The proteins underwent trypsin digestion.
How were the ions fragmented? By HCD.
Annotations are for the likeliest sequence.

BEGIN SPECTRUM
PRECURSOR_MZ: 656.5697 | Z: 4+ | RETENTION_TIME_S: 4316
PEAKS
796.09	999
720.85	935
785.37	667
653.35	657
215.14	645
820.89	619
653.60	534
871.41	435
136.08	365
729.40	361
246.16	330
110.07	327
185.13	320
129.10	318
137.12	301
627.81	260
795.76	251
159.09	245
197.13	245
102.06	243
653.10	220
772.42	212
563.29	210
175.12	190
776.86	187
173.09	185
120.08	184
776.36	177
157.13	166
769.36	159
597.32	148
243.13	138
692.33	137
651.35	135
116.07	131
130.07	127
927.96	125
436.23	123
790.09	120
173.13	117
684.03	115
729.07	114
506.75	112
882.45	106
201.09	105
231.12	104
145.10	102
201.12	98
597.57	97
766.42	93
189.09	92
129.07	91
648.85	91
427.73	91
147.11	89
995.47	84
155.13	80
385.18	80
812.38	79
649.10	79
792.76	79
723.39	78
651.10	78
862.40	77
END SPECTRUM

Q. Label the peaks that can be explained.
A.
175.12 y1
246.16 y2
506.75 y9^2
563.29 y10^2
627.81 y11^2
692.33 y12^2
720.85 y13^2
820.89 y15^2
871.41 y16^2
927.96 y17^2
189.09 b2
159.09 b3^2
769.36 b6
385.18 b6^2
882.45 b7
995.47 y9-NH3
776.36 y14-H2O^2
776.86 y14-NH3^2
862.40 y16-H2O^2
436.23 b4-H2O
102.06 imm(E)
110.07 imm(H)

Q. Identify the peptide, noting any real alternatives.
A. STKHWELTAEGEEIAREGSHEAR, very strong, 98%

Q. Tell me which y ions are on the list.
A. y1, y2, y9, y10, y11, y12, y13, y15, y16 and y17.

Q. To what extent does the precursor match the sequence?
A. Taking 656.5678 as the calculated m/z, the error equals +2.8 ppm.

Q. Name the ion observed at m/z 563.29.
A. The identity of the m/z 563.29 peak is y10^2: the last 10 residues (IAREGSHEAR), charge 2+.